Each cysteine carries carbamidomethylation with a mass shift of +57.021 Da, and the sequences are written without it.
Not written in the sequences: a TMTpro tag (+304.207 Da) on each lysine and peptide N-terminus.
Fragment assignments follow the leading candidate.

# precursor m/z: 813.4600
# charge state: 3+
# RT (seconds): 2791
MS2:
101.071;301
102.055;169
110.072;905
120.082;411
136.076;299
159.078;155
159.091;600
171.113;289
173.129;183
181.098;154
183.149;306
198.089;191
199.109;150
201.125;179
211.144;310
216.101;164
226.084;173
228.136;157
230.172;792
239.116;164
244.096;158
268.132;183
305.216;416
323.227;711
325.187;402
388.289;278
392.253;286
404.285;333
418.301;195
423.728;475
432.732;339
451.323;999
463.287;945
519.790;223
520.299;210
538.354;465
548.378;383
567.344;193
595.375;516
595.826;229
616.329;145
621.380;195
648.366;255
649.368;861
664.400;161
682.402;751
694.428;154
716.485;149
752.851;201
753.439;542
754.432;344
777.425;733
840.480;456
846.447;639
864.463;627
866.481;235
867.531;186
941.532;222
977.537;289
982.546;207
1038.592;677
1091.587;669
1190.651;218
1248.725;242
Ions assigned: y1 451.323; b2 463.287; b3 649.368; y4 682.402; b4 777.425; y8 1038.592; b7 1091.587; b5-H2O 846.447; b5 864.463; imm(W) 159.091; y5 753.439; y3 595.375; y2 538.354; y6 840.480; tag ion 305.216; int. PL 211.144; int. PL-CO 183.149; imm(Q) 101.071; int. PT-CO 171.113; b6 977.537; b1 392.253; y10 1248.725; y8²⁺ 519.790; y7 941.532; b8 1190.651; a3 621.380; int. QS-H2O 198.089; int. SL-CO 173.129; int. SL 201.125; int. QS 216.101; y4-H2O 664.400; int. LN 228.136; int. SA 159.078; int. PT-H2O 181.098; int. PT 199.109
Suggested sequence: SAWQSLNVPLPTSASGSK (confidence 99%)
Monoisotopic mass: 2437.3462 Da
Share of listed intensity explained: 62%
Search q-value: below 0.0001
Organism: Mus musculus
Observed mass: 2437.358 Da
Order not shown by the fragments: P9-L10

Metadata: Taxon: Mus musculus. Sample details: material: medial prefrontal cortex. Protease: trypsin. Acquired on Orbitrap Fusion Lumos.